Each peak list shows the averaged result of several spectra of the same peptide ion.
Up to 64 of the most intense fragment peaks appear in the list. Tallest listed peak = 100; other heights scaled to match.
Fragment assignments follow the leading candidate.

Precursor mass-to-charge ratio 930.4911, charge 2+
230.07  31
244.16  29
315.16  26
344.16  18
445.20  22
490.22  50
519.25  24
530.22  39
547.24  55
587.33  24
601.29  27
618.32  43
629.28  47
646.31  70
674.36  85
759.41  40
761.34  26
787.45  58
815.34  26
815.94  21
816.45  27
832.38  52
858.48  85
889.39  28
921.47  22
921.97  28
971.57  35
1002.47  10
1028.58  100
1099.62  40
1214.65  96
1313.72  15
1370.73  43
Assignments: 230.07 (b2), 244.16 (y2), 315.16 (a3), 490.22 (b4), 519.25 (a5), 530.22 (b5-17), 547.24 (b5), 587.33 (y5), 618.32 (a6), 629.28 (b6-17), 646.31 (b6), 674.36 (y6), 759.41 (y15^2+), 761.34 (b7), 787.45 (y7), 815.34 (b8-17), 815.94 (y16^2+), 816.45 (y16^2+ 13C), 832.38 (b8), 858.48 (y8), 889.39 (b9), 921.47 (parent-18^2+), 921.97 (parent-17^2+), 971.57 (y9), 1002.47 (b10), 1028.58 (y10), 1099.62 (y11), 1214.65 (y12), 1313.72 (y13), 1370.73 (y14)
Best candidate: DNLFGVDAGLALSETLPK (prob. 99%)
Mods: none
Theoretical neutral mass: 1858.9676 Da
Bonds covered: 13 of 17
Stretches of unproven order: D1-N2, E14-L16, P17-K18

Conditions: This sample is of Zea mays origin. Fragmentation: CID.